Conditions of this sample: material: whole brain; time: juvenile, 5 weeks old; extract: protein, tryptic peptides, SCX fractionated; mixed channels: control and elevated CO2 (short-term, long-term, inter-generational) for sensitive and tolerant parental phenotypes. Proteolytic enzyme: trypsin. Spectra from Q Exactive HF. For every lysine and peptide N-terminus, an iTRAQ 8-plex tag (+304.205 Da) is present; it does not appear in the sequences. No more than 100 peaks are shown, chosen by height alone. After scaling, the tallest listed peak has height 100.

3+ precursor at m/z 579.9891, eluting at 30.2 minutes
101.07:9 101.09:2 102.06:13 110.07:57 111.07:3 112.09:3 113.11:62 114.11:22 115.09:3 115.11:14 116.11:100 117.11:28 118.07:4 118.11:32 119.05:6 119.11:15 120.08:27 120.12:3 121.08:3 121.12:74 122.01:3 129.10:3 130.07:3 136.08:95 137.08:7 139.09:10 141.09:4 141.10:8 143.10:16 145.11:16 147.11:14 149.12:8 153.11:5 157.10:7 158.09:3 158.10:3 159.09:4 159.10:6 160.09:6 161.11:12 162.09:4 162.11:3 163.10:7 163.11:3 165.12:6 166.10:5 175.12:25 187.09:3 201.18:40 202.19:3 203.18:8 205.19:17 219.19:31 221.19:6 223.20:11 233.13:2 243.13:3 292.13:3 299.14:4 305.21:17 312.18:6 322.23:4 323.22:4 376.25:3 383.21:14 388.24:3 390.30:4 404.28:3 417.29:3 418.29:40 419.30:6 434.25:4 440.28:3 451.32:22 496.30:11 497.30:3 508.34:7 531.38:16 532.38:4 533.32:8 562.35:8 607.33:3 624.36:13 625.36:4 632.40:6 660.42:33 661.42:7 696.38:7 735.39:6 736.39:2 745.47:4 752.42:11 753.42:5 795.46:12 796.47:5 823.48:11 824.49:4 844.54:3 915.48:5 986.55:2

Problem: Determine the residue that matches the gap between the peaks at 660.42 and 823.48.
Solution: Peak-to-peak difference 163.06; matches tyrosine (Y), residue mass 163.06.

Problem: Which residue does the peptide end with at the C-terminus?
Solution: It is arginine (R).

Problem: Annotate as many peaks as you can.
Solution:
mz,ion
116.11,reporter ion
136.08,immonium Y
121.12,reporter ion
113.11,reporter ion
110.07,immonium H
418.29,b_1
660.42,b_3
118.11,reporter ion
117.11,reporter ion
175.12,y_1
114.11,reporter ion
305.21,cleaved tag
531.38,b_2
119.11,reporter ion
115.11,reporter ion
383.21,y_3
624.36,y_5
102.06,immonium E
496.30,y_4
752.42,y_6
823.48,b_4
101.07,immonium Q
661.42,b_3+i
137.08,immonium Y+i
735.39,y_6-17
419.30,b_1+i
312.18,y_2
915.48,y_7
753.42,y_6+i
390.30,a_1
625.36,y_5+i
824.49,b_4+i
532.38,b_2+i
497.30,y_4+i
292.13,YQ internal
111.07,immonium H+i
607.33,y_5-17
243.13,IE internal
112.09,immonium R-17
120.12,reporter ion
158.09,y_1-17
986.55,b_5

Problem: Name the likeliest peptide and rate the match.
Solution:
1. LIEYYQQLAHR, firm

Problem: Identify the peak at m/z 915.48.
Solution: m/z 915.48 is labelled y_7, which refers to the last 7 residues (YQQLAHR), charge 1+.